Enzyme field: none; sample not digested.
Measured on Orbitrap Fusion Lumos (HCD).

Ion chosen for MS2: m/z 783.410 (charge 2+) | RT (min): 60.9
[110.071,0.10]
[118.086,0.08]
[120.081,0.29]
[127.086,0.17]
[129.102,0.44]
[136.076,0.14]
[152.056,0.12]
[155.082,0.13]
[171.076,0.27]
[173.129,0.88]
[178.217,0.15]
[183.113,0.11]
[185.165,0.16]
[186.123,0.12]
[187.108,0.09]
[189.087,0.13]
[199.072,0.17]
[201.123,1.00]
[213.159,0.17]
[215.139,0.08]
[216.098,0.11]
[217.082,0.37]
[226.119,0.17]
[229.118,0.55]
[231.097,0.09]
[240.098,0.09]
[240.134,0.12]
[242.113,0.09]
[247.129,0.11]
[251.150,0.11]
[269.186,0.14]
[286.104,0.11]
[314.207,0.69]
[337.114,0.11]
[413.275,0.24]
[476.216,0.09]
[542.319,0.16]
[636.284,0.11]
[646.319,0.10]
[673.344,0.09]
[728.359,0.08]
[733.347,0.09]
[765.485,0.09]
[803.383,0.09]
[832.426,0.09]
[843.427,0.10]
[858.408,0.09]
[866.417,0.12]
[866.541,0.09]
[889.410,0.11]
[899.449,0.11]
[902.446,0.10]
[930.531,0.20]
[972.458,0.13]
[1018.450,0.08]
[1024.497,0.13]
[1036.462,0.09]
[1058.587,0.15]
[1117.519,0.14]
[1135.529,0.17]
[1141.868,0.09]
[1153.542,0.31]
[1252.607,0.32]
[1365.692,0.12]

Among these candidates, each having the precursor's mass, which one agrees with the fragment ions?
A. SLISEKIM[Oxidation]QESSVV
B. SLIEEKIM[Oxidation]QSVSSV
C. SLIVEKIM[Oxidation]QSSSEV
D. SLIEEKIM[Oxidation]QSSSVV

Answer C: SLIVEKIM[Oxidation]QSSSEV.

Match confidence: 0.99
Assignments:
* 118.086 = y1
* 247.129 = y2
* 636.284 = y6
* 1024.497 = y9
* 1153.542 = y10
* 1252.607 = y11
* 1365.692 = y12
* 201.123 = b2
* 314.207 = b3
* 413.275 = b4
* 542.319 = b5
* 930.531 = b8
* 1058.587 = b9
* 229.118 = y2-18
* 1135.529 = y10-18
* 183.113 = b2-18
* 765.485 = b7-18
* 173.129 = a2
* 185.165 = int(IV-28)
* 189.087 = int(SE-28)
* 199.072 = int(SE-18)
* 213.159 = int(IV)
* 216.098 = int(QS)
* 217.082 = int(SE)
* 476.216 = int(IM[Oxidation]QS)